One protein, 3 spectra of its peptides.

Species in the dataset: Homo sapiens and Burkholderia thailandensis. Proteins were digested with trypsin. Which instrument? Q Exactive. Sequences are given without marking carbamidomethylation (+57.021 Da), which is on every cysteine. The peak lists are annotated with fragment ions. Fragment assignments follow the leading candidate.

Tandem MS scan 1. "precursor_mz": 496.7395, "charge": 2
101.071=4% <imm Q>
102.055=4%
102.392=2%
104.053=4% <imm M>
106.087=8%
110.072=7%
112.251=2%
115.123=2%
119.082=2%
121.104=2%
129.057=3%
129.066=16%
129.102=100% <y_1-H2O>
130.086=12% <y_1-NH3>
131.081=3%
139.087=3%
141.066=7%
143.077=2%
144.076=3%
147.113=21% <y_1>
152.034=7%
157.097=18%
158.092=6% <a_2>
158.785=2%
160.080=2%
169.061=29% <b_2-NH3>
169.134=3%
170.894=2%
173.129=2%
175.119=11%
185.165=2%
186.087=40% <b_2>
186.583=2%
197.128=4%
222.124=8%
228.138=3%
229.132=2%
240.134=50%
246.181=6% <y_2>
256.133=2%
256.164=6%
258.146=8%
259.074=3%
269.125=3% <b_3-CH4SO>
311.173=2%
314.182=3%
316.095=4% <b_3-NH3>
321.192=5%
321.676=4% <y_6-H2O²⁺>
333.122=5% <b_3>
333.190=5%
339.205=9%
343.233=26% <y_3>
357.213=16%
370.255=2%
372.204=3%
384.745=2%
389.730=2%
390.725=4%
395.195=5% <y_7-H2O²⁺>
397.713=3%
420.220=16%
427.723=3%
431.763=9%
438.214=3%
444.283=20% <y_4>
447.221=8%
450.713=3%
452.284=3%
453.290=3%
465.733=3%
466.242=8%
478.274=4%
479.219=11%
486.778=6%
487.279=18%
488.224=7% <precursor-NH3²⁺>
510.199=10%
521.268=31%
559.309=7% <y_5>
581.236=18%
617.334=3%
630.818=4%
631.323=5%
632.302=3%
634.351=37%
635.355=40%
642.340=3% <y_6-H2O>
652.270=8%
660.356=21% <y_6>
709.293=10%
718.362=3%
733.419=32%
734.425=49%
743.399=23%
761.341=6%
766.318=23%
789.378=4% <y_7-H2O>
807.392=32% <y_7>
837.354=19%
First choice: GQM[+15.9949]TDTPVK
Assignment confidence: very high
Competing matches: n/a

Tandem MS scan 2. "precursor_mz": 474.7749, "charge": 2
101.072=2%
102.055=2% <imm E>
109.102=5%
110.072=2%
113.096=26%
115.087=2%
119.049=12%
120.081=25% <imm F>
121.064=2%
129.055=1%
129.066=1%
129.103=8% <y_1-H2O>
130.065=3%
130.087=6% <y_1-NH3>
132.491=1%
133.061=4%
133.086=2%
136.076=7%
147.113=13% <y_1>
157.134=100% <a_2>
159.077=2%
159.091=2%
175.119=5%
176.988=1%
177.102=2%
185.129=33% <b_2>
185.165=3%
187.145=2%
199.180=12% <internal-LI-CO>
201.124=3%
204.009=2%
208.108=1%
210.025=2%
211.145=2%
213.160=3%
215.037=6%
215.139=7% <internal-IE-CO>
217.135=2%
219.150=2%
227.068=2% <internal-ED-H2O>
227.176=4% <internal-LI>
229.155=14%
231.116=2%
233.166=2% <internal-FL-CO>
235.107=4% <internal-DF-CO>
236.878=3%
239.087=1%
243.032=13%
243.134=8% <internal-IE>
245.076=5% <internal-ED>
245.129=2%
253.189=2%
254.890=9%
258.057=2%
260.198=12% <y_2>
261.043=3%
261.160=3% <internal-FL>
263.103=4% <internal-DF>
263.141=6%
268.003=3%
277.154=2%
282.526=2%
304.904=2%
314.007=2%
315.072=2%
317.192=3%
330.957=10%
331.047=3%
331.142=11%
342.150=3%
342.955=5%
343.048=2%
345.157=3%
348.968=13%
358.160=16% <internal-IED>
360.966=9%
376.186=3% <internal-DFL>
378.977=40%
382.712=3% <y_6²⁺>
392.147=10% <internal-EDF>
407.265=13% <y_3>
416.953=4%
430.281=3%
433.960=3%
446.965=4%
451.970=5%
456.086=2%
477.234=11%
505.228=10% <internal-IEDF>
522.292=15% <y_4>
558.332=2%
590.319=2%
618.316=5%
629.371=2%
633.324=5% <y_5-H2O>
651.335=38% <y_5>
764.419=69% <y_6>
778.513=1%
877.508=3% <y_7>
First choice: ALIEDFLK
Assignment confidence: very high
Competing matches: n/a

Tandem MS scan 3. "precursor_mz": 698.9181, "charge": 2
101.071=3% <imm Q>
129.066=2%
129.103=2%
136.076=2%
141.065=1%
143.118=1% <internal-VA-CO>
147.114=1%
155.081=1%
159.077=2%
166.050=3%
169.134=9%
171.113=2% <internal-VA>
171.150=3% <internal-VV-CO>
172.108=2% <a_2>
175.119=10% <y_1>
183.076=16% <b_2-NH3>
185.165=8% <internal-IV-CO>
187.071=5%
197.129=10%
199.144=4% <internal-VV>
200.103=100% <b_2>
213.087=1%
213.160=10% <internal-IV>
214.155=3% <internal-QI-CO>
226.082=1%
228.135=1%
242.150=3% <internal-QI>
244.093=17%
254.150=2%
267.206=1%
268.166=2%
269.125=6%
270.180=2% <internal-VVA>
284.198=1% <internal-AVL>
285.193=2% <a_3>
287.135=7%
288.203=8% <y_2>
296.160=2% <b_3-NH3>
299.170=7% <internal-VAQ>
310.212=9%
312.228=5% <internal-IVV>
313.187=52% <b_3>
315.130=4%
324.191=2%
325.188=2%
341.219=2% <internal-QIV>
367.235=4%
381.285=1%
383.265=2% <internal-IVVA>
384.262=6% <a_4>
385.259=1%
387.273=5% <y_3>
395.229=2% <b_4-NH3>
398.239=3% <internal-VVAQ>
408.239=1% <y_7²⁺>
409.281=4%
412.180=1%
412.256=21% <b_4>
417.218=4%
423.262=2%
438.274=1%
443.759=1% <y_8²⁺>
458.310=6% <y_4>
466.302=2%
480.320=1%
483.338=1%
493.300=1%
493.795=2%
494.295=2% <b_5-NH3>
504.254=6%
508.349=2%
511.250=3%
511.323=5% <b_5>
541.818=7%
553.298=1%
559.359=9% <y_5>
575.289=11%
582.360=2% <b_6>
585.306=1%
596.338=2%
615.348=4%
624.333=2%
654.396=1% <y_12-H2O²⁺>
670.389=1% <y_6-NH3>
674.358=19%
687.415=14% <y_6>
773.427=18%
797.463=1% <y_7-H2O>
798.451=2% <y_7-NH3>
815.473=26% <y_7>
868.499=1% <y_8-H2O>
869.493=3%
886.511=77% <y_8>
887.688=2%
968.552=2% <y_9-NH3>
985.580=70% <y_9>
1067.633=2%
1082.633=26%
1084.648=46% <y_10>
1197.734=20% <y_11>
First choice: AQIVVAQQTAVLR
Assignment confidence: very high
Competing matches: n/a

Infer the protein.
peptidylprolyl isomerase (C7S16_1033, A0AAW9CY68, Burkholderia thailandensis).

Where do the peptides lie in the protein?
AQIVVAQQTAVLR (87-99), ALIEDFLK (100-107), GQMTDTPVK (200-208).

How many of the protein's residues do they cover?
Together they cover 30 out of 259 residues (12%).